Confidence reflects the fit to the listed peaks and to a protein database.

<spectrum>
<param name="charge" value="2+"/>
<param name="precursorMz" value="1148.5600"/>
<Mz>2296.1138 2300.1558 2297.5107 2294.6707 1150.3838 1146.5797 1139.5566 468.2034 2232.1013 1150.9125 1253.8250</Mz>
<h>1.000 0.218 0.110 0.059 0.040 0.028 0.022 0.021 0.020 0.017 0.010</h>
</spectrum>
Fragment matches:
ion	m/z
b4	468.20
precursor-18^2	1139.56
precursor	2296.11
Candidate: GC[Carbamidomethyl]HLPM[Oxidation]LYIGLEYGLTNNSK, probability 60%
Measured neutral mass: 2295.105 Da

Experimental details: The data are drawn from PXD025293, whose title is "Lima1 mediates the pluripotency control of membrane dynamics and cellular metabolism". The material is from Mus musculus. Recorded for this sample: treatment: proximity-dependent biotinylation of Lima1 interactors; extract: anti-biotin antibody enrichment of biotinylated peptides. The protease here was trypsin. Spectrometer: timsTOF Pro. Processing: isotope clusters collapsed and converted to charge 1; other peaks left as measured.